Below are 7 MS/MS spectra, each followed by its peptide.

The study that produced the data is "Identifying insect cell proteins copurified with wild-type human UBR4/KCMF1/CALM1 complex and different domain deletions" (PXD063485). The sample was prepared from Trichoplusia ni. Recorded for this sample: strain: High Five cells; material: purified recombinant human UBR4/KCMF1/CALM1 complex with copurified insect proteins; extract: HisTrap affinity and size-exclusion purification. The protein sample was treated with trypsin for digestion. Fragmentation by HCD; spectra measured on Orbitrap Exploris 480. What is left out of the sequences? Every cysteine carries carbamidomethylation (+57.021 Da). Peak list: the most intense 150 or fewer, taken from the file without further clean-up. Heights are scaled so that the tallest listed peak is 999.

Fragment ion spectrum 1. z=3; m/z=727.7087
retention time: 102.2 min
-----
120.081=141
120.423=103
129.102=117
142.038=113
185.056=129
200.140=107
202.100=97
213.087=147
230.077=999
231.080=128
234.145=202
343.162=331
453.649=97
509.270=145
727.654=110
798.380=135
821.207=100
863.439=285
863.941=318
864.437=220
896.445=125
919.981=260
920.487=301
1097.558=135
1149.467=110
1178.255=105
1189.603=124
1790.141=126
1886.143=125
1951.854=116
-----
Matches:
- DNLLNAWRTPYGASIFQSK	90%
Modified residues: none
Fragment assignments: 120.081: imm F, 129.102: y1-H2O+, 230.077: b2+, 231.080: b2+ isotope, 234.145: y2+, 343.162: b3+, 509.270: y4+, 863.439: y15++, 863.941: y15++ isotope, 864.437: y15++ 2nd isotope, 919.981: y16++, 920.487: y16++ isotope, 1097.558: y10+

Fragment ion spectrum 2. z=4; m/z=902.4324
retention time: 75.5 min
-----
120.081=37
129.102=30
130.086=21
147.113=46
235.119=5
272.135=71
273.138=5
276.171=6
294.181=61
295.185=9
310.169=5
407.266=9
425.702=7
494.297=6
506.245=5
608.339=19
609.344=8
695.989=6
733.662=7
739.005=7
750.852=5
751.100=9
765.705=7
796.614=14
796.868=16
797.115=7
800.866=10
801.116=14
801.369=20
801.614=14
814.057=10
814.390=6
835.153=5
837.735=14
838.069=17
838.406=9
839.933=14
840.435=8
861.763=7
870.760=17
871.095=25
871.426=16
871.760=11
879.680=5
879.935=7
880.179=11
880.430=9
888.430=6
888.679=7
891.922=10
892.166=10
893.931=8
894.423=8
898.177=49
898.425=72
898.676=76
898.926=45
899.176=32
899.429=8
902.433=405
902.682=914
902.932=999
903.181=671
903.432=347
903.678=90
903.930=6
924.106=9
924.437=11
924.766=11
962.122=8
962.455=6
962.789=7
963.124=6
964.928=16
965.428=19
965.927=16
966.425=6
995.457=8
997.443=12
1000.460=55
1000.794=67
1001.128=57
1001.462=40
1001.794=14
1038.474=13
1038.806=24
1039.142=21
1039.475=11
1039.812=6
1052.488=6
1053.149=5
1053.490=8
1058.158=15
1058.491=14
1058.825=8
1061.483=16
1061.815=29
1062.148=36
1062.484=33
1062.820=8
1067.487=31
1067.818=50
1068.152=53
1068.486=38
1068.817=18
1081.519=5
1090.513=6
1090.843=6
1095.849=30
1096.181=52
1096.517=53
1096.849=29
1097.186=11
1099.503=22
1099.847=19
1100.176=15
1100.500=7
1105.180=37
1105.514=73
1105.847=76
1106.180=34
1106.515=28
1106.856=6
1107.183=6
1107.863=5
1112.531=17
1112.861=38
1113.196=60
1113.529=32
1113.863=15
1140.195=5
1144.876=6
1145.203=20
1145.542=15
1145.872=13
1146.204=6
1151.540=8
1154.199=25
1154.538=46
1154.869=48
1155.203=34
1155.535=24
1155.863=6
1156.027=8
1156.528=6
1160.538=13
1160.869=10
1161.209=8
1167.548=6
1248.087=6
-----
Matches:
- RDPHLACVAYERGQCDRELIAVCNDNSLFK	99%
Modified residues: only the fixed ones
Fragment assignments: 120.081: imm F, 129.102: y1-H2O+, 130.086: y1-NH3+, 147.113: y1+, 235.119: internal PH, 272.135: b2+, 273.138: b2+ isotope, 276.171: y2-H2O+, 294.181: y2+, 295.185: y2+ isotope, 310.169: b5++, 407.266: y3+, 425.702: b7++, 494.297: y4+, 506.245: b4+, 608.339: y5+, 609.344: y5+ isotope, 765.705: y19+++, 814.057: b20+++, 814.390: b20+++ isotope, 837.735: b21+++, 838.069: b21+++ isotope, 838.406: b21+++ 2nd isotope, 839.933: y14++, 840.435: y14++ isotope, 870.760: b22+++, 871.095: b22+++ isotope, 871.426: b22+++ 2nd isotope, 871.760: b22+++ 3rd isotope, 898.177: prec-NH3++++, 898.425: prec-NH3++++ isotope, 898.676: prec-NH3++++ 2nd isotope, 898.926: prec-NH3++++ 3rd isotope, 902.433: prec++++, 902.682: prec++++ isotope, 902.932: prec++++ 2nd isotope, 903.181: prec++++ 3rd isotope, 924.106: b23+++, 924.437: b23+++ isotope, 924.766: b23+++ 2nd isotope, 962.122: b24+++, 962.455: b24+++ isotope, 962.789: b24+++ 2nd isotope, 963.124: b24+++ 3rd isotope, 964.928: b16++, 965.428: b16++ isotope, 965.927: b16++ 2nd isotope, 966.425: b16++ 3rd isotope, 997.443: y8+, 1000.460: b25+++, 1000.794: b25+++ isotope, 1001.128: b25+++ 2nd isotope, 1001.462: b25+++ 3rd isotope, 1038.474: b26+++, 1038.806: b26+++ isotope, 1039.142: b26+++ 2nd isotope, 1039.475: b26+++ 3rd isotope, 1061.483: y18-NH3++, 1067.487: b27+++, 1067.818: b27+++ isotope, 1068.152: b27+++ 2nd isotope, 1068.486: b27+++ 3rd isotope, 1105.180: b28+++, 1105.514: b28+++ isotope, 1105.847: b28+++ 2nd isotope, 1106.180: b28+++ 3rd isotope, 1112.531: y28+++, 1112.861: y28+++ isotope, 1113.196: y28+++ 2nd isotope, 1113.529: y28+++ 3rd isotope, 1154.199: b29+++, 1154.538: b29+++ isotope, 1154.869: b29+++ 2nd isotope, 1155.203: b29+++ 3rd isotope, 1167.548: y10+

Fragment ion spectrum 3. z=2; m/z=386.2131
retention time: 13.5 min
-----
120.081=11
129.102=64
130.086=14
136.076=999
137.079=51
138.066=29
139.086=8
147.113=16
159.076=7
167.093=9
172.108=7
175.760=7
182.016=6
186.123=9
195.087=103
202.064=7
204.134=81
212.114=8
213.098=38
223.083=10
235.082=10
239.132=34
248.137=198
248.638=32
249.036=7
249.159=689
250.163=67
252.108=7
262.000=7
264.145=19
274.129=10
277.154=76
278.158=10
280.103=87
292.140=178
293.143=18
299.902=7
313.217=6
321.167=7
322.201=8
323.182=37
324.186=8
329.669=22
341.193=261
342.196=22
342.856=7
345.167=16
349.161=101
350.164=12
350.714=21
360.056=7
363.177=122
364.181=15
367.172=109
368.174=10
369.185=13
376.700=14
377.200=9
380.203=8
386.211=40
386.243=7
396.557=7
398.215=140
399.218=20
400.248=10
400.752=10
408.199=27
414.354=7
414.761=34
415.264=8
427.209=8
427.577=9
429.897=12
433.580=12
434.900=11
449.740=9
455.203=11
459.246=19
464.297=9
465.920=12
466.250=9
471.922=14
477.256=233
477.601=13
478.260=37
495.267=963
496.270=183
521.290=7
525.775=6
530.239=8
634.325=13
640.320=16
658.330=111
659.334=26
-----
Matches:
- IYPGHGK	90%
Modified residues: none
Fragment assignments: 129.102: y1-H2O+, 130.086: y1-NH3+, 136.076: imm Y, 137.079: imm Y isotope, 147.113: y1+, 167.093: internal GH-CO, 186.123: y2-H2O+, 195.087: internal GH, 204.134: y2+, 248.137: y5++, 248.638: y5++ isotope, 249.159: a2+, 250.163: a2+ isotope, 252.108: internal GHG, 277.154: b2+, 278.158: b2+ isotope, 292.140: internal PGH, 293.143: internal PGH isotope, 323.182: y3-H2O+, 324.186: y3-H2O+ isotope, 329.669: y6++, 341.193: y3+, 342.196: y3+ isotope, 349.161: internal PGHG, 350.164: internal PGHG isotope, 380.203: y4-H2O+, 386.211: prec++, 398.215: y4+, 399.218: y4+ isotope, 455.203: internal YPGH, 495.267: y5+, 496.270: y5+ isotope, 658.330: y6+, 659.334: y6+ isotope

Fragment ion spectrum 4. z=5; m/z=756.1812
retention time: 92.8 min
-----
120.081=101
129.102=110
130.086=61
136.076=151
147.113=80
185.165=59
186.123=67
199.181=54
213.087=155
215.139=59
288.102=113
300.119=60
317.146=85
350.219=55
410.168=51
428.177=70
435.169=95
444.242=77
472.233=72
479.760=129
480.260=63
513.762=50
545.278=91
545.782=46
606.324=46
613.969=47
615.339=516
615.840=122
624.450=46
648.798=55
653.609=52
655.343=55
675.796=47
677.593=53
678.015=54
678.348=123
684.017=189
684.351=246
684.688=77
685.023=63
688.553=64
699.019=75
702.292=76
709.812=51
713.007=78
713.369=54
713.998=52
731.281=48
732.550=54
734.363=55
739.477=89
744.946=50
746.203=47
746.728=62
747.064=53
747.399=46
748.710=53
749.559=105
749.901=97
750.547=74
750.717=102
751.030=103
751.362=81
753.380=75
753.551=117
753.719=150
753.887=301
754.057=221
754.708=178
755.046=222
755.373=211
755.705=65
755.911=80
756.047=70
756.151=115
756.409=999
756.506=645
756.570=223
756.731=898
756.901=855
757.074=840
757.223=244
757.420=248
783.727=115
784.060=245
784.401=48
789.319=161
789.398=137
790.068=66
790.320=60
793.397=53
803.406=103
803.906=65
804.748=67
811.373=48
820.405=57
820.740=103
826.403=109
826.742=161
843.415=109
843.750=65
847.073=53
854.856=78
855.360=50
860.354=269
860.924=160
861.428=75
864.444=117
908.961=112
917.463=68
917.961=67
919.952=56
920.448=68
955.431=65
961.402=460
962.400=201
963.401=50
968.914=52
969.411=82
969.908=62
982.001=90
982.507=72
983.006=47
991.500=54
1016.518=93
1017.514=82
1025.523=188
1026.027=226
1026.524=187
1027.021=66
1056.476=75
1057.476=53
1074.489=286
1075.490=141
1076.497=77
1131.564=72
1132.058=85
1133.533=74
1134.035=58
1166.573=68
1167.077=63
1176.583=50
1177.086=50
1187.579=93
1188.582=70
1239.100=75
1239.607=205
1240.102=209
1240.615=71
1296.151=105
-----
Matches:
- LVHTLEGHAMPIRSLCFSPDSQLLLTASDDGHMK	90%
Modified residues: only the fixed ones
Fragment assignments: 120.081: imm F, 129.102: y1-H2O+, 130.086: y1-NH3+, 147.113: y1+, 185.165: a2+, 300.119: internal SPD, 350.219: b3+, 428.177: internal PDSQ, 444.242: b8++, 472.233: y4+, 479.760: b9++, 480.260: b9++ isotope, 545.278: b10++, 545.782: b10++ isotope, 684.017: b18+++, 684.351: b18+++ isotope, 684.688: b18+++ 2nd isotope, 685.023: b18+++ 3rd isotope, 702.292: y6+, 783.727: b21+++, 784.060: b21+++ isotope, 784.401: b21+++ 2nd isotope, 789.319: y7+, 790.320: y7+ isotope, 826.403: b22+++, 826.742: b22+++ isotope, 860.354: y8+, 961.402: y9+, 962.400: y9+ isotope, 963.401: y9+ 2nd isotope, 982.001: b17++, 982.507: b17++ isotope, 983.006: b17++ 2nd isotope, 1016.518: b18-H2O++, 1025.523: b18++, 1026.027: b18++ isotope, 1026.524: b18++ 2nd isotope, 1027.021: b18++ 3rd isotope, 1056.476: y10-H2O+, 1057.476: y10-H2O+ isotope, 1074.489: y10+, 1075.490: y10+ isotope, 1076.497: y10+ 2nd isotope, 1131.564: b20++, 1132.058: b20++ isotope, 1166.573: b21-NH3++, 1167.077: b21-NH3++ isotope, 1187.579: y11+, 1188.582: y11+ isotope, 1239.100: b22++, 1239.607: y22++, 1240.102: y22++ isotope, 1240.615: y22++ 2nd isotope, 1296.151: y23++

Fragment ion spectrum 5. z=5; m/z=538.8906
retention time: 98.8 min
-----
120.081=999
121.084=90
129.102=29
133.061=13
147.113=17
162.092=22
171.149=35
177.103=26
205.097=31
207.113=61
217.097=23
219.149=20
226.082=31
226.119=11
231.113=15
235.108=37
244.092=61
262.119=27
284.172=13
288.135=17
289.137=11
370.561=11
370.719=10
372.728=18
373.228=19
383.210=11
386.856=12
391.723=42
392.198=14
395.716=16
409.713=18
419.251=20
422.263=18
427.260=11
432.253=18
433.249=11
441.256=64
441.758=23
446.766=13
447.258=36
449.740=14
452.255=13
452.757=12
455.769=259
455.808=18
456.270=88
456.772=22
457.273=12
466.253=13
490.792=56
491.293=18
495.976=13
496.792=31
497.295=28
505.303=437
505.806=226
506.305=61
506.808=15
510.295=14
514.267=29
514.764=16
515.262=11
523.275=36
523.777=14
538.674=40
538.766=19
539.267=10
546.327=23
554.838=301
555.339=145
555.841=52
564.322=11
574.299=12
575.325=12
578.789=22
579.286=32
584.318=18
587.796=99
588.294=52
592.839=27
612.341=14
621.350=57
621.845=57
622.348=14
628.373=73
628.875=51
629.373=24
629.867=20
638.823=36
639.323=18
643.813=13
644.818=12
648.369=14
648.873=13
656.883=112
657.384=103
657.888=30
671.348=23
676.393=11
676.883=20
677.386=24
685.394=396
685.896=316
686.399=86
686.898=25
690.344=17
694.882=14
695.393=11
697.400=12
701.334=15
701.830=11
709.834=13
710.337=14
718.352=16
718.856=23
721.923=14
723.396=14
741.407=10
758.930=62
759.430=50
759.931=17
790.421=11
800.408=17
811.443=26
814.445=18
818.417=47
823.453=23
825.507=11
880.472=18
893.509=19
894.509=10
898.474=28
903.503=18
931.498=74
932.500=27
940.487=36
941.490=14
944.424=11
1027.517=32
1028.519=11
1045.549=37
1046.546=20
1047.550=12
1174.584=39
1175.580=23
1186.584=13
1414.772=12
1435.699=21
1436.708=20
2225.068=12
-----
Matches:
- FSALRDQLNEFGGFVVGLSRGRHK	99%
Modified residues: none
Fragment assignments: 120.081: imm F, 121.084: imm F isotope, 129.102: y1-H2O+, 147.113: y1+, 177.103: internal FG-CO, 205.097: internal FG, 207.113: a2+, 217.097: b2-H2O+, 235.108: b2+, 244.092: internal DQ, 262.119: internal FGG, 284.172: y2+, 288.135: b3-H2O+, 370.719: y6++, 409.713: b7++, 419.251: y11+++, 422.263: y3-H2O+, 427.260: y7++, 446.766: y8-H2O++, 447.258: y8-NH3++, 455.769: y8++, 456.270: y8++ isotope, 456.772: y8++ 2nd isotope, 457.273: y8++ 3rd isotope, 466.253: b8++, 496.792: y9-NH3++, 497.295: y9-NH3++ isotope, 505.303: y9++, 505.806: y9++ isotope, 506.305: y9++ 2nd isotope, 506.808: y9++ 3rd isotope, 514.267: b9-H2O++, 514.764: b9-H2O++ isotope, 515.262: b9-H2O++ 2nd isotope, 523.275: b9++, 523.777: b9++ isotope, 546.327: y10-NH3++, 554.838: y10++, 555.339: y10++ isotope, 555.841: y10++ 2nd isotope, 575.325: b5+, 578.789: b10-H2O++, 579.286: b10-NH3++, 587.796: b10++, 588.294: b10++ isotope, 628.373: y11++, 628.875: y11++ isotope, 629.373: y11++ 2nd isotope, 648.369: y12-NH3++, 648.873: y12-NH3++ isotope, 656.883: y12++, 657.384: y12++ isotope, 657.888: y12++ 2nd isotope, 676.393: y13-H2O++, 676.883: y13-NH3++, 677.386: y13-NH3++ isotope, 685.394: y13++, 685.896: y13++ isotope, 686.399: y13++ 2nd isotope, 686.898: y13++ 3rd isotope, 709.834: b13-NH3++, 710.337: b13-NH3++ isotope, 718.352: b13++, 718.856: b13++ isotope, 723.396: y6-NH3+, 758.930: y14++, 759.430: y14++ isotope, 759.931: y14++ 2nd isotope, 790.421: a7+, 800.408: b7-H2O+, 814.445: y15-H2O++, 818.417: b7+, 823.453: y15++, 880.472: y16++, 893.509: y8-NH3+, 894.509: y8-NH3+ isotope, 903.503: a8+, 931.498: b8+, 932.500: b8+ isotope, 1045.549: b9+, 1046.546: b9+ isotope, 1047.550: b9+ 2nd isotope, 1174.584: b10+, 1175.580: b10+ isotope, 1435.699: b13+, 1436.708: b13+ isotope

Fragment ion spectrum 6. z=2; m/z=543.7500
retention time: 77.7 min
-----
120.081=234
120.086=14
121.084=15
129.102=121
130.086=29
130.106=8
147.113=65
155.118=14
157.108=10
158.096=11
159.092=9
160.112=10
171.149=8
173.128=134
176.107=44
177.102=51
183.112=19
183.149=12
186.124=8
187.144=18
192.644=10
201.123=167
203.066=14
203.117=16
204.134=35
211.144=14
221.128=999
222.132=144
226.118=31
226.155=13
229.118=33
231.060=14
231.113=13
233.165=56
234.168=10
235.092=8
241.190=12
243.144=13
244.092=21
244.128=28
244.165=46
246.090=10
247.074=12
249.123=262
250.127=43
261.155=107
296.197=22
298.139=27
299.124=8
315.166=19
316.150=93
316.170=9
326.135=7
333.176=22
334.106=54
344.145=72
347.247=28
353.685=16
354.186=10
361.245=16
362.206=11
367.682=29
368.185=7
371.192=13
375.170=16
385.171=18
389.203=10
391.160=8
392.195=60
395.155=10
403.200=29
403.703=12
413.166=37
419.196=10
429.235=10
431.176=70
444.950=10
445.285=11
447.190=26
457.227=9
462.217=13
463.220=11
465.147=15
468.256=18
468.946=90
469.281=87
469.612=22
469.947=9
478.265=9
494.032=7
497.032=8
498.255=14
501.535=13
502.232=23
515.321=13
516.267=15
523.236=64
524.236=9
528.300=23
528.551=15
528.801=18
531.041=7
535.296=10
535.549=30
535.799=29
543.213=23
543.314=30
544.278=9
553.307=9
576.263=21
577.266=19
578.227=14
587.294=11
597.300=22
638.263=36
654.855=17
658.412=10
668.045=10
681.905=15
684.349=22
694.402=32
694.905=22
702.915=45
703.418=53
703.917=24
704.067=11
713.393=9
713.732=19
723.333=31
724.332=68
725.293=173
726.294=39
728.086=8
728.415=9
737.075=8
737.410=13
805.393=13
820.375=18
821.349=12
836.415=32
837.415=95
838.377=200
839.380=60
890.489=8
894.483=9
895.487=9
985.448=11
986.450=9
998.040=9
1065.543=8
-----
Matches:
- TFLSDMMNK	99%
Modified residues: none
Fragment assignments: 120.081: imm F, 121.084: imm F isotope, 129.102: y1-H2O+, 130.086: y1-NH3+, 130.106: y1-H2O+ isotope, 147.113: y1+, 173.128: internal LS-CO, 183.112: internal LS-H2O, 201.123: internal LS, 203.066: internal SD, 221.128: a2+, 222.132: a2+ isotope, 231.113: b2-H2O+, 243.144: y2-H2O+, 244.128: y2-NH3+, 246.090: internal MN, 247.074: internal DM, 249.123: b2+, 250.127: b2+ isotope, 261.155: y2+, 298.139: internal LSD-H2O, 316.150: internal LSD, 334.106: internal SDM, 362.206: b3+, 375.170: y3-NH3+, 392.195: y3+, 447.190: internal LSDM, 463.220: internal FLSD, 465.147: internal SDMM, 523.236: y4+, 524.236: y4+ isotope, 638.263: y5+, 725.293: y6+, 726.294: y6+ isotope, 820.375: y7-H2O+, 821.349: y7-NH3+, 838.377: y7+, 839.380: y7+ isotope, 985.448: y8+, 986.450: y8+ isotope

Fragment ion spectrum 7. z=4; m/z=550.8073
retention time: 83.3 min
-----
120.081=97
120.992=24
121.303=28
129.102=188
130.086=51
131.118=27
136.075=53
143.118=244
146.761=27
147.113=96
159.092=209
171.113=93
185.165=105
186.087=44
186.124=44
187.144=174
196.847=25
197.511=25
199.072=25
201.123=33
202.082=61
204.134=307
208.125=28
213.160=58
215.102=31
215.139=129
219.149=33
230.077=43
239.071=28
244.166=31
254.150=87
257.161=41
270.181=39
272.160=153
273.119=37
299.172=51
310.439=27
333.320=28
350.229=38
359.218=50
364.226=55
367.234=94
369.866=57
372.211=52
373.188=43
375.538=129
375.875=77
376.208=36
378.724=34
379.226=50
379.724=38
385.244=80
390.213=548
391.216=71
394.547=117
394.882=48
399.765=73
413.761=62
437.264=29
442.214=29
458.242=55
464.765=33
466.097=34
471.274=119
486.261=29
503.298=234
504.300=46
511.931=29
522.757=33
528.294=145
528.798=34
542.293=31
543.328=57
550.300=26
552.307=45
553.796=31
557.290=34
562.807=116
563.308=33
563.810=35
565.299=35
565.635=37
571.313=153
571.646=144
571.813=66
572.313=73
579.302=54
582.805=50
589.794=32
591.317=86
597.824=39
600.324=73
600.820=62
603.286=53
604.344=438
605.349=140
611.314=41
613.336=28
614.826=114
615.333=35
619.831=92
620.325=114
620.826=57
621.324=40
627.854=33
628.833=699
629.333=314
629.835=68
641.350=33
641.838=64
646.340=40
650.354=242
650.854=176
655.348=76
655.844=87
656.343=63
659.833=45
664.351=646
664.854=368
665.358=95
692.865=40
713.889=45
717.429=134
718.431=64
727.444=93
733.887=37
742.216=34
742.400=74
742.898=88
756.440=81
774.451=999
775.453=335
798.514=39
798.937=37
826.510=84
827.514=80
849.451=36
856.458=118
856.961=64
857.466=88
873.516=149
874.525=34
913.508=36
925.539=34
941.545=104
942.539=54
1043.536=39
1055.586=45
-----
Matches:
- KREVTLVDNSGGAVGLTLWGK	99%
Modified residues: none
Fragment assignments: 129.102: y1-H2O+, 130.086: y1-NH3+, 143.118: internal AV-CO, 147.113: y1+, 159.092: imm W, 171.113: internal AV, 185.165: internal LV-CO, 186.087: internal GGA, 186.124: y2-H2O+, 187.144: internal TL-CO, 201.123: internal VT, 202.082: internal NS, 204.134: y2+, 213.160: internal LV, 215.102: internal VD, 215.139: internal TL, 230.077: internal DN, 254.150: internal GLT-H2O, 257.161: b4++, 270.181: internal VGL, 272.160: internal GLT, 273.119: internal SGGA, 299.172: b5-NH3++, 359.218: y6++, 364.226: b6++, 373.188: y3-NH3+, 378.724: y7-H2O++, 385.244: internal GLTL, 390.213: y3+, 391.216: y3+ isotope, 413.761: b7++, 437.264: y8++, 458.242: internal TLWG, 471.274: b8++, 503.298: y4+, 504.300: y4+ isotope, 528.294: b9++, 528.798: b9++ isotope, 562.807: b10-H2O++, 563.308: b10-H2O++ isotope, 563.810: b10-H2O++ 2nd isotope, 591.317: b11-H2O++, 600.324: b11++, 600.820: b11++ isotope, 604.344: y5+, 605.349: y5+ isotope, 619.831: b12-H2O++, 620.325: b12-NH3++, 620.826: b12-NH3++ isotope, 621.324: b12-NH3++ 2nd isotope, 628.833: b12++, 629.333: b12++ isotope, 629.835: b12++ 2nd isotope, 655.348: b13-H2O++, 655.844: b13-NH3++, 656.343: b13-NH3++ isotope, 664.351: b13++, 664.854: b13++ isotope, 665.358: b13++ 2nd isotope, 713.889: b14++, 717.429: y6+, 718.431: y6+ isotope, 727.444: b6+, 733.887: b15-NH3++, 742.400: b15++, 742.898: b15++ isotope, 756.440: y7-H2O+, 774.451: y7+, 775.453: y7+ isotope, 798.514: a7+, 798.937: b16++, 826.510: b7+, 827.514: b7+ isotope, 873.516: y8+, 874.525: y8+ isotope, 941.545: b8+, 1055.586: b9+